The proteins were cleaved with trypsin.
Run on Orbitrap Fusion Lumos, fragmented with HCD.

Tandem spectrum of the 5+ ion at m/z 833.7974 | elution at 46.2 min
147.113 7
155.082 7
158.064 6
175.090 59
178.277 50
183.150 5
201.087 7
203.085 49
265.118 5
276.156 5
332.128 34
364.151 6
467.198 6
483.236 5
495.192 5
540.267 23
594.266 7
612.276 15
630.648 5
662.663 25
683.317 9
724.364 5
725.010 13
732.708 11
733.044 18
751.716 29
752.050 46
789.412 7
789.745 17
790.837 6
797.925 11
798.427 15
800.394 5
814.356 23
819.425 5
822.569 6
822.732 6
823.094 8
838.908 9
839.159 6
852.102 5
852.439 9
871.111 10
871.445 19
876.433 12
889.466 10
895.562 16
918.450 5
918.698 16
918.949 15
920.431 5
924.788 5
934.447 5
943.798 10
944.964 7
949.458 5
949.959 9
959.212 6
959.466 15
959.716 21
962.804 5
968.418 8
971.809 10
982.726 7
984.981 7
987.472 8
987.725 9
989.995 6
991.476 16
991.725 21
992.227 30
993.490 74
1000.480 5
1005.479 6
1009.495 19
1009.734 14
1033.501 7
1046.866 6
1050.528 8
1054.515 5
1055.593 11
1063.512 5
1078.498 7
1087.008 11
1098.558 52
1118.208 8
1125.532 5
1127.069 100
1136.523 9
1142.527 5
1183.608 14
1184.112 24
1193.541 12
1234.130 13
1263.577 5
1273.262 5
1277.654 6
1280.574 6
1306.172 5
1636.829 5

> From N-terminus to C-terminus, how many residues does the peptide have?
38 residues long.

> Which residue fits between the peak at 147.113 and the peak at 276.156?
Delta = 129.043; match: glutamate (E) (residue mass 129.043).

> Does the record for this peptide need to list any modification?
Yep: carbamidomethylation on C15.

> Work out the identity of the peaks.
m/z 147.113: y1
m/z 155.082: int PG
m/z 175.090: a2
m/z 201.087: int AE
m/z 203.085: b2
m/z 265.118: int YT
m/z 276.156: y2
m/z 332.128: b3
m/z 364.151: int AEY
m/z 467.198: a4
m/z 483.236: int YYR
m/z 495.192: b4
m/z 540.267: y4
m/z 612.276: int EYYR
m/z 662.663: y16³⁺
m/z 732.708: y18³⁺
m/z 733.044: y18³⁺+i
m/z 751.716: y19³⁺
m/z 752.050: y19³⁺+i
m/z 789.412: y20³⁺
m/z 789.745: y20³⁺+i
m/z 814.356: b6
m/z 823.094: y21³⁺
m/z 852.102: y22³⁺
m/z 852.439: y22³⁺+i
m/z 871.111: y23³⁺
m/z 871.445: y23³⁺+i
m/z 876.433: y14²⁺
m/z 944.964: y15²⁺
m/z 984.981: y16-NH3²⁺
m/z 991.476: y27³⁺
m/z 993.490: y16²⁺
m/z 1098.558: y18²⁺
m/z 1125.532: y8
m/z 1127.069: y19²⁺
m/z 1136.523: b10
m/z 1183.608: y20²⁺
m/z 1184.112: y20²⁺+i
m/z 1193.541: b11
m/z 1234.130: y21²⁺
m/z 1277.654: y22²⁺
m/z 1280.574: b12
m/z 1306.172: y23²⁺
m/z 1636.829: y13

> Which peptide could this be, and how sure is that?
MAEYYRPGPAGSGGC(cam)GSTIGPLPHDVEVAIRQWDYTEK
Confidence in the match: confident, 99%